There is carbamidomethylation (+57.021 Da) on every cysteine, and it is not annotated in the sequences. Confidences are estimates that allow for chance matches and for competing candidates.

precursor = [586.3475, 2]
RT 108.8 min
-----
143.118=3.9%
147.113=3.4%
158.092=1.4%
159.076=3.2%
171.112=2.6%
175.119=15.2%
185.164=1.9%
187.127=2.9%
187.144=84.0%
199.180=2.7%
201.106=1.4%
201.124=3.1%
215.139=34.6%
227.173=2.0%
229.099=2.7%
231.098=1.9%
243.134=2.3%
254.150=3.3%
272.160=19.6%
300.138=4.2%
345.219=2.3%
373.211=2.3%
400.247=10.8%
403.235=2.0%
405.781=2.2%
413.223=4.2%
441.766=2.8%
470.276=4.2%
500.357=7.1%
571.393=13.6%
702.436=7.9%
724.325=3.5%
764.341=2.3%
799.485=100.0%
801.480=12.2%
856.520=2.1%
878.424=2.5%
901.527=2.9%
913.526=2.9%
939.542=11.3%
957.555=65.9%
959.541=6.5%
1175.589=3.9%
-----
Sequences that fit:
1. TLGTPMAIIVR (confidence 99%)
Molecular formula: C52H94N14O14S | Monoisotopic mass: 1170.6795 Da | Bonds covered: 7 of 10 | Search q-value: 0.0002 | From protein: Chorismate synthase (aroC, Q6MHP7) | Species: Bdellovibrio bacteriovorus | Observed mass: 1170.680 Da | Order taken from the database: T1-L2, I8-V10
Assignments:
- int(LG-CO), 143.118
- y1-NH3, 158.092
- int(GT), 159.076
- int(LG), 171.112
- y1, 175.119
- a2, 187.144
- int(II-CO), 199.180
- int(PM-CO), 201.106
- b2, 215.139
- int(II), 227.173
- int(PM), 229.099
- b3-H2O, 254.150
- b3, 272.160
- int(PMA), 300.138
- b4, 373.211
- y7²⁺, 400.247
- int(PMAI), 413.223
- y8-H2O²⁺, 441.766
- y9-H2O²⁺, 470.276
- y4, 500.357
- y5, 571.393
- y6, 702.436
- y7, 799.485
- y9-H2O, 939.542
- y9, 957.555

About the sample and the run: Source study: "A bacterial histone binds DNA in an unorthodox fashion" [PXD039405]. Experimental condition: organism: Bdellovibrio bacteriovorus; material: cells; extract: whole cell extract; method: Q Exactive, HCD, 120 min gradient. The protease used was trypsin. Dissociation method: HCD.